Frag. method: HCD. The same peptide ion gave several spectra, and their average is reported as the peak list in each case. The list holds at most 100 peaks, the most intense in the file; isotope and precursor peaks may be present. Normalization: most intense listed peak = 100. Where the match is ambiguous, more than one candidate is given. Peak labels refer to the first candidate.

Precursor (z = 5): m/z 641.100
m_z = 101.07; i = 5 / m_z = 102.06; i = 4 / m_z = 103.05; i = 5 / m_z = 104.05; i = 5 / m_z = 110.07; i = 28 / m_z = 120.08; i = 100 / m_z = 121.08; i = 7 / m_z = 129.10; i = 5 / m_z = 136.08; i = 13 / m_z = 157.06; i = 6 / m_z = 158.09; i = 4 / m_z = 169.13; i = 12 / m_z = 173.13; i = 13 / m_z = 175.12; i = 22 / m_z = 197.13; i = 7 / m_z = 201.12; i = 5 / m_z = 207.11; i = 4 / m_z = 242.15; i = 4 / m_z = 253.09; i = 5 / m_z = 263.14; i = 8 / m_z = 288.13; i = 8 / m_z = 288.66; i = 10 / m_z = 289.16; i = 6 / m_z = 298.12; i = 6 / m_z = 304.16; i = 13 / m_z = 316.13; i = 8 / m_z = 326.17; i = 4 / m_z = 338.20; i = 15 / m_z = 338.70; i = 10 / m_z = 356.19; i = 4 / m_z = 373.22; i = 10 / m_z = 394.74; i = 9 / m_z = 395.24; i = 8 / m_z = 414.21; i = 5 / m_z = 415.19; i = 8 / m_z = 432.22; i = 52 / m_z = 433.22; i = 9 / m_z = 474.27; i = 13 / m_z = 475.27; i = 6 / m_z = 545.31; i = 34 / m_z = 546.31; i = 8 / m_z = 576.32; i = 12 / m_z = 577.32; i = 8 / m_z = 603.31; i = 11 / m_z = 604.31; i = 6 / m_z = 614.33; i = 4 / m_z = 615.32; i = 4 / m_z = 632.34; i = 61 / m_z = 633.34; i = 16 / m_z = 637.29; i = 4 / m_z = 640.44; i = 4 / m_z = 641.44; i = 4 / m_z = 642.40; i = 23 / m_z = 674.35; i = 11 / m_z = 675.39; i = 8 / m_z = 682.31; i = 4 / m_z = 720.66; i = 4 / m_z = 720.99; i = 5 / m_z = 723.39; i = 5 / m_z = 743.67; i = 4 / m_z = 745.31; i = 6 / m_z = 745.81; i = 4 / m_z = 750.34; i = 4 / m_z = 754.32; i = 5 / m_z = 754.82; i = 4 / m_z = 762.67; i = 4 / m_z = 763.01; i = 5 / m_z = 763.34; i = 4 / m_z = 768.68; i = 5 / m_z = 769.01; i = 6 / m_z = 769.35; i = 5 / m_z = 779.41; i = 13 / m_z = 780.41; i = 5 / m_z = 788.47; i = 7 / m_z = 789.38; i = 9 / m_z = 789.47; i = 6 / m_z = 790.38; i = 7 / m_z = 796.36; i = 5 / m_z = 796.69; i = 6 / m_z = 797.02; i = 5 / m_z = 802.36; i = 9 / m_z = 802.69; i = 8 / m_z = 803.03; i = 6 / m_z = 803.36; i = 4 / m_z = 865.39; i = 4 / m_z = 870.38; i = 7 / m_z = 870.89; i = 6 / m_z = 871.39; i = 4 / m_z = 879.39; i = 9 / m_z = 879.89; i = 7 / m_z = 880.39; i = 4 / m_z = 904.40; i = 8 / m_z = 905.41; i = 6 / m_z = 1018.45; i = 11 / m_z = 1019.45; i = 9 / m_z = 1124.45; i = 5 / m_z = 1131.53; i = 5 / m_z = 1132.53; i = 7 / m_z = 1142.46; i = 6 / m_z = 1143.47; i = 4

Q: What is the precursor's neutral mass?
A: 3200.464 Da, the result of (m/z minus 1.00728) times 5.

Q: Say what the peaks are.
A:
101.07,Imm-Q
102.06,a1
104.05,Imm-M
110.07,Imm-H
120.08,Imm-F
121.08,Imm-F 13C
136.08,Imm-Y
158.09,y1-NH3
173.13,SL-CO internal
175.12,y1
201.12,SL internal
242.15,LQ internal
253.09,HD internal
288.13,a2
298.12,b2-H2O
304.16,y2
316.13,b2
414.21,y3-H2O
415.19,y3-NH3
432.22,y3
433.22,y3 13C
545.31,y4
546.31,y4 13C
614.33,y5-H2O
615.32,y5-NH3
632.34,y5
633.34,y5 13C
745.31,b12-H2O²⁺
745.81,b12-H2O²⁺ 13C
754.32,b12²⁺
754.82,b12²⁺ 13C
779.41,y6
780.41,y6 13C
870.38,b14-H2O²⁺
870.89,b14-H2O²⁺ 13C
871.39,b14-H2O²⁺ 13C2
879.39,b14²⁺
879.89,b14²⁺ 13C
880.39,b14²⁺ 13C2
1124.45,b9-H2O
1142.46,b9
1143.47,b9 13C

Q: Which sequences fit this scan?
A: EWLHDSQMDLHDIHIGYSSGTFSLQER
Confidence in the match: almost certain

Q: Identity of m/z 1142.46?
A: The ion b9 gives the peak at m/z 1142.46; it corresponds to the first 9 residues (EWLHDSQMD), charge 1+.

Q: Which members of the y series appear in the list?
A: y1, y2, y3, y4, y5 and y6.